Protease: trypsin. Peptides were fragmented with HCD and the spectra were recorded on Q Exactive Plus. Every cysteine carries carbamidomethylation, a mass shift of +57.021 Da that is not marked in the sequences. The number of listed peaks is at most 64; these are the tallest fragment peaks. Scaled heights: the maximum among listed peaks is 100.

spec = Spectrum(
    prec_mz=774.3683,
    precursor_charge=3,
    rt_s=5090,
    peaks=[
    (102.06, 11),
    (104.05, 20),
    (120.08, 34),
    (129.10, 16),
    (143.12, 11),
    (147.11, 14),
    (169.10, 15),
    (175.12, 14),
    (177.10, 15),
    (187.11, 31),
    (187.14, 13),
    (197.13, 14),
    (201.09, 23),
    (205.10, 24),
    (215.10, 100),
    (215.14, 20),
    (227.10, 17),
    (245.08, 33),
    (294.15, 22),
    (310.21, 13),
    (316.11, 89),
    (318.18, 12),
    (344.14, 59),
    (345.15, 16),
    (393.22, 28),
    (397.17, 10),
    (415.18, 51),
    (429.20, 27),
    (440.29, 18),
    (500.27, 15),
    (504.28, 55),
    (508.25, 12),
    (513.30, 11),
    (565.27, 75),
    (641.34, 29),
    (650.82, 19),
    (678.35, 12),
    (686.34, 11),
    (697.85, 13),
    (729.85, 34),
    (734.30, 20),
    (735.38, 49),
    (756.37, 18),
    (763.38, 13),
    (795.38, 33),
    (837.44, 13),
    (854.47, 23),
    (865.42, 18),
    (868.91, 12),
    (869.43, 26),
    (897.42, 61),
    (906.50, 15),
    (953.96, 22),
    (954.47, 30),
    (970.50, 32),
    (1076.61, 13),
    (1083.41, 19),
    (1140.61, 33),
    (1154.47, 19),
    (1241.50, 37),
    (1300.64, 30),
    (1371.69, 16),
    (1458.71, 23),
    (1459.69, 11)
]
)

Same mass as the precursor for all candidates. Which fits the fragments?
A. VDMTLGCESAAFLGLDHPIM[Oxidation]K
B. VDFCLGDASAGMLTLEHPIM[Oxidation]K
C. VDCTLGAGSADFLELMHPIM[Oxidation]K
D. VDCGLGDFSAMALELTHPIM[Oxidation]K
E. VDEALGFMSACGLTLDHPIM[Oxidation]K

Answer: E, VDEALGFMSACGLTLDHPIM[Oxidation]K. Ion matches (b and y): 6 for A, 5 for B, 5 for C, 5 for D and 19 for E.

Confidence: 0.99
Peak identities:
imm. E 102.06
imm. M 104.05
imm. F 120.08
y1-H2O 129.10
y1 147.11
internal GF-CO 177.10
a2 187.11
internal EA 201.09
internal GF 205.10
b2 215.10
internal DE 245.08
y2 294.15
internal DEA 316.11
internal LGF 318.18
b3 344.14
b4-H2O 397.17
b4 415.18
internal DEAL 429.20
y4-CH4SO 440.29
y4 504.28
y5 641.34
y11^2 650.82
y12^2 686.34
y13-CH4SO^2 697.85
y13^2 729.85
y6 756.37
y14-CH4SO^2 763.38
y14^2 795.38
y16-CH4SO^2 865.42
y15^2 868.91
y16^2 897.42
y8-CH4SO 906.50
y17^2 953.96
y17^2+i 954.47
y8 970.50
y10-CH4SO 1076.61
y10 1140.61
y11 1300.64
y13 1458.71